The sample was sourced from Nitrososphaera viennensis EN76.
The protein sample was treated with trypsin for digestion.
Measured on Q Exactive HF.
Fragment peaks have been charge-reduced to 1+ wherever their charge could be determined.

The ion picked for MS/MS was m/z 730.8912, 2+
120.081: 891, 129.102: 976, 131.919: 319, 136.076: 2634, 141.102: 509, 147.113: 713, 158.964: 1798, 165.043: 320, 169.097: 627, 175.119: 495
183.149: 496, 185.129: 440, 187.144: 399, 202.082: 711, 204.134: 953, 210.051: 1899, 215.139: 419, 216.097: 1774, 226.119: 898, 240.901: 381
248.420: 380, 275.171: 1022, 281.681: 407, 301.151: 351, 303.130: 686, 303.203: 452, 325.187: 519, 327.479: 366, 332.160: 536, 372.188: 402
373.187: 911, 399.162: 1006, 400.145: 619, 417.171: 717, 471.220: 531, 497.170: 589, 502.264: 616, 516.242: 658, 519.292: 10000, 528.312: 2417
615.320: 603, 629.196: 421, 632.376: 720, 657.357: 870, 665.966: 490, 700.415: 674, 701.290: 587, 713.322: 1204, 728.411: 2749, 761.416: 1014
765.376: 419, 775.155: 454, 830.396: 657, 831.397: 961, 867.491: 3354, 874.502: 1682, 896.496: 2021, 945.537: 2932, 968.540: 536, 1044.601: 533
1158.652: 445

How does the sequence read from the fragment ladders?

Precursor: m/z 730.8912; charge: 2+; neutral mass: 1459.768 Da.

From the C-terminus, the y series, with water plus one proton (19.018) as its origin:
y1 147.113: +128.095 = K
y2 275.171: +128.058 = Q
y4 519.292: +244.121 = a gap that fits F + P, or L/I + M (order open)
y5 632.376: +113.084 = L/I
y6 761.416: +129.040 = E
y7 874.502: +113.086 = L/I
y8 945.537: +71.035 = A
y9 1044.601: +99.064 = V
y10 1158.652: +114.051 = N
How far from the last y ion to MH+? 302.12 = residues left unassigned

b series from the N-terminal end, starting value H+ (1.007):
b2 216.097: +215.090 = a gap that fits N + T, or Q + S (order open)
b3 303.130: +87.033 = S
b4 417.171: +114.041 = N
b5 516.242: +99.071 = V

What the steps support is [215.090]SNVALEL[244.121]QK; they leave the rest open. Any L could be I.

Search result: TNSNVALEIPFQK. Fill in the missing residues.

215.090: TN, 215.091 by calculation
244.121: PF, 244.121 by calculation
Calculated mass 1459.767 Da; observed 1459.768 Da.

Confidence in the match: 0.99
Ions assigned: y4 (519.29); y8 (945.54); b2 (216.10); y7 (874.50); y2 (275.17); y6 (761.42); b4-18 (399.16); y1-18 (129.10); internal PFQ (373.19); imm. F (120.08); y5 (632.38); b4 (417.17); y1 (147.11); internal NS (202.08); b3 (303.13); b5 (516.24); b4-17 (400.15); y4-17 (502.26); y9 (1044.60); y10 (1158.65); internal AL (185.13); internal SNVA (372.19); internal SNV (301.15)